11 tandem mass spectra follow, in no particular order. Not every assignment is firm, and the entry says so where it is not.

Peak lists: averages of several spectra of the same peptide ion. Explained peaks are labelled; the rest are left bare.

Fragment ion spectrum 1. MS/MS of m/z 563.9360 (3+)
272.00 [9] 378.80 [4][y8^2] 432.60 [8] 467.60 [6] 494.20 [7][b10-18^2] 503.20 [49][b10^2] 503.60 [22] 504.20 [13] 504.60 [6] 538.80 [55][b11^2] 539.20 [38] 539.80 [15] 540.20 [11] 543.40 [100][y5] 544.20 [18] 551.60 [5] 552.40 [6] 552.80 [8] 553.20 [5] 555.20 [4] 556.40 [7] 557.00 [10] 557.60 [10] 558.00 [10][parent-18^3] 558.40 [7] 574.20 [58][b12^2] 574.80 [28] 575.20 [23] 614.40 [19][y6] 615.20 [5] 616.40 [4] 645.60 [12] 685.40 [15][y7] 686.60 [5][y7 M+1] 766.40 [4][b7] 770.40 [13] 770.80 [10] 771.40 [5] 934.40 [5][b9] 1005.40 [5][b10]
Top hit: M(+15.99)MVGDTDPAAAAPGTIR
Estimated probability: 45%
Next best: MM(+15.99)VGDTDPAAAAPGTIR [40%]
Positional isomers that this scan does not fully resolve.

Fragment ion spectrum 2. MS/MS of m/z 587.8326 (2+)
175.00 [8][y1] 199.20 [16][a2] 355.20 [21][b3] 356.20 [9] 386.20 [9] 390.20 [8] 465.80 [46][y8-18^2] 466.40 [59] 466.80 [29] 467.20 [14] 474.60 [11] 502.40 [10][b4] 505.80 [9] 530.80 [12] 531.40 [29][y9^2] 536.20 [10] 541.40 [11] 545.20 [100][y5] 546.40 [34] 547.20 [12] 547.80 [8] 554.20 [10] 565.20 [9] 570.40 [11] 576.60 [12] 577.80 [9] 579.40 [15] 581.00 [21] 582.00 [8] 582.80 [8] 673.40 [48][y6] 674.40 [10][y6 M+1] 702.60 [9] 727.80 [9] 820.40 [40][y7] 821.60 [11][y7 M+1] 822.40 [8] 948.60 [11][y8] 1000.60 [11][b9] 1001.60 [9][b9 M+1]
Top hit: IIQFKPSADR
Estimated probability: 99%
Formula: C53H87N15O15; Matched intensity: 50%; Bonds covered: 6 of 9

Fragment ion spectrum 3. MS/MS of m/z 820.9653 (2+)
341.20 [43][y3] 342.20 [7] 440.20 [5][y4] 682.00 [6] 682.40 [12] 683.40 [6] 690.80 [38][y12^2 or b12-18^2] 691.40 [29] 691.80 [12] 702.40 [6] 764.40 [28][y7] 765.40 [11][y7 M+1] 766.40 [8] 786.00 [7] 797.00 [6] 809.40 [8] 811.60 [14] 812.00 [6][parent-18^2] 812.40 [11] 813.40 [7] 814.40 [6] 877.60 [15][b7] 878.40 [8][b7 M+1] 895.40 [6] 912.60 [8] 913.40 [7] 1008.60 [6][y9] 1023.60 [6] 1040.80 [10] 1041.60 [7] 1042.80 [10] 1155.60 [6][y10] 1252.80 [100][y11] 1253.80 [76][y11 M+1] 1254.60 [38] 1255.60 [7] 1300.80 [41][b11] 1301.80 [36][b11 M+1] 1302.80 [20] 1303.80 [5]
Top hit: FLKPFM(+15.99)PPNLVPPK
Estimated probability: 98%
Formula: C81H125N17O17S; Matched intensity: 61%; Bonds covered: 6 of 13

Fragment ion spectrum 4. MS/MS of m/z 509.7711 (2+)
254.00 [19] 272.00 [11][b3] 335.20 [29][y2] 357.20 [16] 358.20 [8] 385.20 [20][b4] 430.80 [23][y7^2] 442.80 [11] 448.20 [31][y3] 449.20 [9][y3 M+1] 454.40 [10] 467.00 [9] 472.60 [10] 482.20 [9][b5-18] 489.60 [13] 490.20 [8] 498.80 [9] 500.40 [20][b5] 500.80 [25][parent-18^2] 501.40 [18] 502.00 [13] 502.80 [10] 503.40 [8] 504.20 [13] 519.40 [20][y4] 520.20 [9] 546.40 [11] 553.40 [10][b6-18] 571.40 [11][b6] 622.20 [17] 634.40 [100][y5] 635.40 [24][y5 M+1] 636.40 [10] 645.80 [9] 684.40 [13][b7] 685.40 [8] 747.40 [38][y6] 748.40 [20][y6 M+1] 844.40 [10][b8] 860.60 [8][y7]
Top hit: ASLLDALC(+57.02)R
Estimated probability: 99%
Formula: C42H75N13O14S; Matched intensity: 64%; Bonds covered: 7 of 8

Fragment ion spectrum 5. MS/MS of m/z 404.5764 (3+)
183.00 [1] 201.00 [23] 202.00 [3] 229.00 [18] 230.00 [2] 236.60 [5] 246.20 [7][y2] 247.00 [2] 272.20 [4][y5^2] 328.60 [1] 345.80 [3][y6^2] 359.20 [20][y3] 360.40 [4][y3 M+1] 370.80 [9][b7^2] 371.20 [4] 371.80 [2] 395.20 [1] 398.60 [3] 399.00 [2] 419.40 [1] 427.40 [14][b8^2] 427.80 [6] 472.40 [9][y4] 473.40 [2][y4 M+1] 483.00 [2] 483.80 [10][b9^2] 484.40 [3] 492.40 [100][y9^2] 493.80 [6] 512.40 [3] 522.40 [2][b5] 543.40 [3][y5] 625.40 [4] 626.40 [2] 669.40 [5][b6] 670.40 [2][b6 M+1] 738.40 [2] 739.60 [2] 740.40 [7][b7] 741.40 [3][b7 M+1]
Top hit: DLPPVFAIIAR
Estimated probability: 99%
Formula: C58H94N14O14; Matched intensity: 68%; Bonds covered: 6 of 10

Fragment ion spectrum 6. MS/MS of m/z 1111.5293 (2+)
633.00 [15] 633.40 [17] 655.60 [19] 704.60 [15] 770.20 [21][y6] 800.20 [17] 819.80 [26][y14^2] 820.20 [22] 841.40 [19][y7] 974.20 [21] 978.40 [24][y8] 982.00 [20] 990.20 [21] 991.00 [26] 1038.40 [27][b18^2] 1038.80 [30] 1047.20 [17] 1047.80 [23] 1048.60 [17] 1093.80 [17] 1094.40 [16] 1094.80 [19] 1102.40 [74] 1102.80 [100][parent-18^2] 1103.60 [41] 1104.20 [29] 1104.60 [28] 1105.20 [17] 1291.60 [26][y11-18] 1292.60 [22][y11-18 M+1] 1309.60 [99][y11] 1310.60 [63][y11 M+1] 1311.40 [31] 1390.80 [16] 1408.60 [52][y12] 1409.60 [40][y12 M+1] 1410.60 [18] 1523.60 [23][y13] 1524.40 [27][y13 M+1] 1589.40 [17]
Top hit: IEIIDDDVPSFHAHGYHEK
Estimated probability: 99%
Formula: C100H144N26O32; Matched intensity: 49%; Bonds covered: 8 of 18

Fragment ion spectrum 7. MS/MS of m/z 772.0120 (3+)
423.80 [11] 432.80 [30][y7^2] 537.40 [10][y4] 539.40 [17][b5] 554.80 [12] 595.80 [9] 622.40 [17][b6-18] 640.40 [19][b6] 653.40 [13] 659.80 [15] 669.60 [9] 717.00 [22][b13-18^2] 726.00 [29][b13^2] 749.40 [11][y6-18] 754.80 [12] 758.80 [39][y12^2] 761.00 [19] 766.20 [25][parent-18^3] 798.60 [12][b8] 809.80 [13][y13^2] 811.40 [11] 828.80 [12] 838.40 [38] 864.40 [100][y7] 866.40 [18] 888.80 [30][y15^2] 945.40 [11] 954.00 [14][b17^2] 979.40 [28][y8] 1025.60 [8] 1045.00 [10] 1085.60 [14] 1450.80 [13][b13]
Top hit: ILAQLTGTDFM(+15.99)QDPDDENM(+15.99)K
Estimated probability: 90%
Formula: C96H152N24O38S2; Matched intensity: 66%; Bonds covered: 8 of 19

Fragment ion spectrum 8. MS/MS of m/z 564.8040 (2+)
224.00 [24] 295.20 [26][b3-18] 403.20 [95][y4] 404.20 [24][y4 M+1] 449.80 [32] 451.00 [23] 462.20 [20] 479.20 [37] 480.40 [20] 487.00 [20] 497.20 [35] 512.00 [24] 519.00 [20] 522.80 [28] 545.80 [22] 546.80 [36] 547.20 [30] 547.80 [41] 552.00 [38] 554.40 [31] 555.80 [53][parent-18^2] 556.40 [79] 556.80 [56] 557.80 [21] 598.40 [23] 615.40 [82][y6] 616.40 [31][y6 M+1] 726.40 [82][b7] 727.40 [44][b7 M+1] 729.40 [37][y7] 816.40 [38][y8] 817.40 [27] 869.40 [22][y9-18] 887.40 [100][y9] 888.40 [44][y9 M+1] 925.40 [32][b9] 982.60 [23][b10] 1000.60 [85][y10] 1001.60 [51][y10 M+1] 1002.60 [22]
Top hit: KLASNPDAQGK
Estimated probability: 99%
Formula: C47H81N15O17; Matched intensity: 55%; Bonds covered: 8 of 10

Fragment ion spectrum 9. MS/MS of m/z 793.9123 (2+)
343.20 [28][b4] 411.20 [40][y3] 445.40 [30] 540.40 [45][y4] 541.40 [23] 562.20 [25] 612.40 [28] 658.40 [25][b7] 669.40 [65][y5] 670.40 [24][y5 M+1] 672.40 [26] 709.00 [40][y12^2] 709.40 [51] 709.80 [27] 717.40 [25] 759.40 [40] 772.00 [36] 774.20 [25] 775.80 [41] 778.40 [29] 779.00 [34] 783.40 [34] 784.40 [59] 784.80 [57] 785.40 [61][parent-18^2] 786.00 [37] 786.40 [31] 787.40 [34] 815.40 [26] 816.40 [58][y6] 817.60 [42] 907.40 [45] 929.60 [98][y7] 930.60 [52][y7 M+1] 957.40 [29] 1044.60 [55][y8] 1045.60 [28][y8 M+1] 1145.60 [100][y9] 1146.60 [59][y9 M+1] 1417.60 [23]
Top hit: AVTAVTDLFEEHVR
Estimated probability: 99%
Formula: C70H111N19O23; Matched intensity: 48%; Bonds covered: 9 of 13

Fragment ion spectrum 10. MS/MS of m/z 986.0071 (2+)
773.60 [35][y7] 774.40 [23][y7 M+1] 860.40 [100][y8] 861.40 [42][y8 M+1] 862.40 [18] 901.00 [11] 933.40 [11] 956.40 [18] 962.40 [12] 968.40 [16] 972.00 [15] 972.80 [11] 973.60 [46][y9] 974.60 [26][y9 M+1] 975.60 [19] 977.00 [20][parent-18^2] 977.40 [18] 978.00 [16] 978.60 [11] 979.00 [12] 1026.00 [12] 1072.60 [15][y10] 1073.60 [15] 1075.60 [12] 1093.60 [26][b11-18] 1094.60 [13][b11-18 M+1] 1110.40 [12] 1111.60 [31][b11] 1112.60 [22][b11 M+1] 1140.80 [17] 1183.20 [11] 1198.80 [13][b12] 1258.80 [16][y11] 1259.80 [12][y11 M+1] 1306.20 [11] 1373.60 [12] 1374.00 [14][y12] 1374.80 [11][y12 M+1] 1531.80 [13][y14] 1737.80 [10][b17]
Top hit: GPALTSADWVLSPEELASK
Estimated probability: 90%
Formula: C88H139N21O30; Matched intensity: 63%; Bonds covered: 8 of 18

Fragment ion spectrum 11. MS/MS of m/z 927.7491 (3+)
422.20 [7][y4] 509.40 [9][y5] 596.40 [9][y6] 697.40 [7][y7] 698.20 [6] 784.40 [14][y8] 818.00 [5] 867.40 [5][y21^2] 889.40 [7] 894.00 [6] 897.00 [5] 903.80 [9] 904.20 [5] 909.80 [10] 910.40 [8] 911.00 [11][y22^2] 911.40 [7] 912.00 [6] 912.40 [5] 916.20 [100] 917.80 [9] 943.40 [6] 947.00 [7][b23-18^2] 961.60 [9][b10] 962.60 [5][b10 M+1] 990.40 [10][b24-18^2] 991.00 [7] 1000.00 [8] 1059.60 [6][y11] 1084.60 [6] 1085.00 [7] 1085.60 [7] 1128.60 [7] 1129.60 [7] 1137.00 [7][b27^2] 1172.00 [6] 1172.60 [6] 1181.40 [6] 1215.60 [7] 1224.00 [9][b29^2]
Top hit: LLDGGASSM(+15.99)ISTGGGGGGGSSSTSSTSSSSTK
Estimated probability: 90%
Formula: C106H181N33O52S; Matched intensity: 30%; Bonds covered: 9 of 31

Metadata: The sample comes from Danio rerio. For these spectra the fragmentation method was CID. The fragment scans are low resolution (about ±0.5 m/z).